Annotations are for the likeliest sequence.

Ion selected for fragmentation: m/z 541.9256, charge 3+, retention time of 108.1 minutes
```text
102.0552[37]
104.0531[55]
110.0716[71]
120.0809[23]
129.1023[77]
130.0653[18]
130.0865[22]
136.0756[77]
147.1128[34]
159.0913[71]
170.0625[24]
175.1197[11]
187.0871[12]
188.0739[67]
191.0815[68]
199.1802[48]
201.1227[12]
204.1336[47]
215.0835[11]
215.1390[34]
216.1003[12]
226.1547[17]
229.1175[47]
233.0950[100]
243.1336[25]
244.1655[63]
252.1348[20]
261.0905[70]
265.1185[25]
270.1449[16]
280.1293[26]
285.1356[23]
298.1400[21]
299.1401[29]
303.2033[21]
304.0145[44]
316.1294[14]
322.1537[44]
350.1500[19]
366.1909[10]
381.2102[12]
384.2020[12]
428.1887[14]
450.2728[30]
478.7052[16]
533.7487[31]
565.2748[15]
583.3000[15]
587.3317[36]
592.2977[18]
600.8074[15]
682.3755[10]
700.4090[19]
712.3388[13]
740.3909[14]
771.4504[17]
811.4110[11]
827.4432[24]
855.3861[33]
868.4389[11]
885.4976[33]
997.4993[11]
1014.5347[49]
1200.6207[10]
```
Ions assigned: 147.11 (y1 +K); 204.13 (y2 +G); 303.20 (y3 +V); 450.27 (y4 +F); 587.33 (y5 +H); 700.41 (y6 +L); 771.45 (y7 +A); 885.50 (y8 +N); 1014.53 (y9 +E); 1200.62 (y10 +W); 600.81 (y10++); 261.09 (b2 +ME); 129.10 (y1-H2O); 130.09 (y1-NH3); 997.50 (y9-NH3); 592.30 (y10-NH3++); 233.10 (a2); 285.14 (internal-HF); 316.13 (internal-WE); 322.15 (internal-YW-CO); 350.15 (internal-YW); 384.20 (internal-HFV); 102.06 (immonium E); 104.05 (immonium M); 110.07 (immonium H); 120.08 (immonium F); 136.08 (immonium Y); 159.09 (immonium W)
Candidates:
1. MEYWENALHFVGK | 99%
Mods: none; Chemical formula: C76H106N18O20S; Calculated mass: 1622.7551 Da; Precursor mass error: -0.1 ppm; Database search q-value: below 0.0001; From protein: Methionine--tRNA ligase (metG, A0ABN0BCT8); Species: Helicobacter cinaedi; Neutral mass: 1622.755 Da; Order not fixed by the main ion series: M1-E2

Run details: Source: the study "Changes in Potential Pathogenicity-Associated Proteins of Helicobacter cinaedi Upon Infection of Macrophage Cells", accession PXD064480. The sample was taken from Helicobacter cinaedi CCUG 18818 = ATCC BAA-847. Sample details: strain: ATCC BAA-847. Digestion enzyme: trypsin. The measurements were made on Q Exactive HF.